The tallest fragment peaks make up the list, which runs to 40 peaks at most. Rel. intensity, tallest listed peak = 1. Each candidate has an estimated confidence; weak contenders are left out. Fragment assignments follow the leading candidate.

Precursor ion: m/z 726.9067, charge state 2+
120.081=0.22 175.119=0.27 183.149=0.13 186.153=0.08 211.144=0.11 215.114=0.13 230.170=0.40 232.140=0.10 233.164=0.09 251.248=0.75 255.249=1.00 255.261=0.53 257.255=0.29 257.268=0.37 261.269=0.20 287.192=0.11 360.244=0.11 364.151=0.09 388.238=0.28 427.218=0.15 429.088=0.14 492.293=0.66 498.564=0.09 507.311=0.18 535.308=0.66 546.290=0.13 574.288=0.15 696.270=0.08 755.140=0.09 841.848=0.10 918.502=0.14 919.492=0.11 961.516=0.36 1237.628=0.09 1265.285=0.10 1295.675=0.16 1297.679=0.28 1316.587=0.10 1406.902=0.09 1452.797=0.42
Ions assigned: 175.119 y1, 232.140 y2, 492.293 y4, 918.502 y8, 287.192 b1, 388.238 b2, 535.308 b3, 961.516 b7, 215.114 y2-17, 360.244 a2, 507.311 a3, 1452.797 p, 364.151 int TDF, 427.218 int PLTD, 574.288 int PLTDF, 120.081 imm F, 230.170 cleaved tag
Call: [TMT6plex]-GTFPLTDFIGR
Match probability: 0.99
Chemical formula: C65[13C]4H106N15[15N]O18
Theoretical neutral mass: 1451.7976 Da
Error: +0.9 ppm
Matched intensity: 46%
Bonds covered: 6 of 10
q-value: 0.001
Order not fixed by the main ion series: P4-D7, F8-I9

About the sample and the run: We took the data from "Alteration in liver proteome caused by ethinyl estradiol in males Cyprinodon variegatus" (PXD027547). The sample originates from Cyprinodon variegatus. The study asks how the synthetic estrogen ethinyl estradiol changes the liver proteome of adult male sheepshead minnow. Fish were exposed to 100 ng/L ethinyl estradiol or a DMSO solvent control for 7 days. Five pools per treatment, each of three fish, were labelled in one TMT10-plex set and split into 8 fractions. The sample: run type: fraction series; material: liver; sex: male; TMT mix: 5 ethinyl estradiol 100 ng/L pools and 5 solvent control (DMSO) pools; time: 7 days exposure. Enzyme used for proteolysis: trypsin. The peptides were measured on LTQ Orbitrap Elite.